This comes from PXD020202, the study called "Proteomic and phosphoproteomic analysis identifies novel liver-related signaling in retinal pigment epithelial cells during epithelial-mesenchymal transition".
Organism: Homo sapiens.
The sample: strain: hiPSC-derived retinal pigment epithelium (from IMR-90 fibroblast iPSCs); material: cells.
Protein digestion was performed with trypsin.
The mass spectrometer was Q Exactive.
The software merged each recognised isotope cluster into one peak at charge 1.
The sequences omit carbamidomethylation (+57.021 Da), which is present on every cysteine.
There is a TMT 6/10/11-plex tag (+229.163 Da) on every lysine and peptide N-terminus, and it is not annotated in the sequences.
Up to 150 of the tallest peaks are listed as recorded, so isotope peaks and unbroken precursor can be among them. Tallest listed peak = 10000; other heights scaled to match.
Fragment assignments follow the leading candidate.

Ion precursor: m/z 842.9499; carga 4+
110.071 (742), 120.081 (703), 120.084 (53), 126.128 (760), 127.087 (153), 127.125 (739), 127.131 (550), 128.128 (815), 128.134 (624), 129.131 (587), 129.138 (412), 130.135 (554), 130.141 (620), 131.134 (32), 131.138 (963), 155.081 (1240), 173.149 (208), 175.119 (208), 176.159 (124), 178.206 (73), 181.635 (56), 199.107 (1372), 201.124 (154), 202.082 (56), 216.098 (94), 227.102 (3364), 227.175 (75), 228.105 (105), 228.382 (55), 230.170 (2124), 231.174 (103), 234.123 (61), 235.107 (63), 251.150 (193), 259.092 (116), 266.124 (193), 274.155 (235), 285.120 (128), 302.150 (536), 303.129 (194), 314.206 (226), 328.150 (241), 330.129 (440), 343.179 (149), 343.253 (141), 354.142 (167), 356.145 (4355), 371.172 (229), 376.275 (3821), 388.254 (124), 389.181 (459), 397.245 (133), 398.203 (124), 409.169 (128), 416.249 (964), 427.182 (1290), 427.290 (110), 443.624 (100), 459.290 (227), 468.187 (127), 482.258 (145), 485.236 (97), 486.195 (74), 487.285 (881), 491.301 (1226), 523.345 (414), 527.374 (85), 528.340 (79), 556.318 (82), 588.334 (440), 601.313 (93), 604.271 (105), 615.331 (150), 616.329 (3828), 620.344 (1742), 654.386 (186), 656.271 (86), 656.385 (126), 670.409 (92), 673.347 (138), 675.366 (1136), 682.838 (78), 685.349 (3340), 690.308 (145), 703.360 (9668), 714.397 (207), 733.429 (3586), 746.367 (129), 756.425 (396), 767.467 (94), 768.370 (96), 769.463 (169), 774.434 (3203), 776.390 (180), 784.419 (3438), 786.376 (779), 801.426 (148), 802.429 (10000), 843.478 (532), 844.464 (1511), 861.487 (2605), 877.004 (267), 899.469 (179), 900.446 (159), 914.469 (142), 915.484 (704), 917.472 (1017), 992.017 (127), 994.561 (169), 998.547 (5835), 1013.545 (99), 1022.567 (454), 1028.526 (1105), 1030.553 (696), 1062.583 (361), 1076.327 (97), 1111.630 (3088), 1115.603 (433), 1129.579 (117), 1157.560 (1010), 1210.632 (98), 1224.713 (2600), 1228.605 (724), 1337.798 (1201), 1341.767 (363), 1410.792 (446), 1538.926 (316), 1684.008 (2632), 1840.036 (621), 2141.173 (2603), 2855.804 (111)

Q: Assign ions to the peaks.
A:
376.28,y1 +K
491.30,y2 +D
620.34,y3 +E
733.43,y4 +L
861.49,y5 +Q
998.55,y6 +H
1111.63,y7 +L
556.32,y7^2+
1224.71,y8 +I
1337.80,y9 +I
769.46,y11^2+ +SL
877.00,y13^2+ +NT
1840.04,y14 +S
1022.57,y16^2+ +GF
2141.17,y17 +P
714.40,y17^3+
416.25,b1 +W
487.29,b2 +A
616.33,b3 +E
703.36,b4 +S
802.43,b5 +V
1028.53,b7 +PE
1157.56,b8 +E
1228.61,b9 +A
1062.58,y17-NH3^2+
685.35,b4-H2O
784.42,b5-H2O
388.25,a1
459.29,a2
588.33,a3
675.37,a4
774.43,a5
1129.58,a8
127.09,internal-PG-CO
155.08,internal-PG
199.11,internal-PE-CO
201.12,internal-SL
202.08,internal-SN
216.10,internal-NT
227.10,internal-PE
227.18,internal-LI
235.11,internal-FS
251.15,internal-LH
259.09,internal-EE
266.12,internal-HQ
285.12,internal-SNT-H2O
302.15,internal-PGF
303.13,internal-SNT
314.21,internal-SLI
330.13,internal-EEA
356.15,internal-PEE
389.18,internal-PGFS
427.18,internal-PEEA
427.29,internal-SLII
604.27,internal-PGFSNT
110.07,imm(H)
120.08,imm(F)
230.17,whole tag
126.13,tag reporter
127.13,tag reporter
127.13,tag reporter
128.13,tag reporter
128.13,tag reporter
129.13,tag reporter
129.14,tag reporter
130.14,tag reporter
130.14,tag reporter
131.13,tag reporter
131.14,tag reporter
228.11,internal-PE 13C
231.17,whole tag 13C

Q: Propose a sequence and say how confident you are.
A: WAESVPEEAPGFSNTSLIILHQLEDK [0.99]

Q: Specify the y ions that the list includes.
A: y1, y2, y3, y4, y5, y6, y7, y8, y9, y11, y13, y14, y16 and y17.

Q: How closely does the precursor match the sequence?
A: The mass error is 0.0 ppm, as the calculated m/z is 842.9499.

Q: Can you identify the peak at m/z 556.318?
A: m/z 556.318 is identified as y7^2+, representing the last 7 residues (LHQLEDK), charge 2+.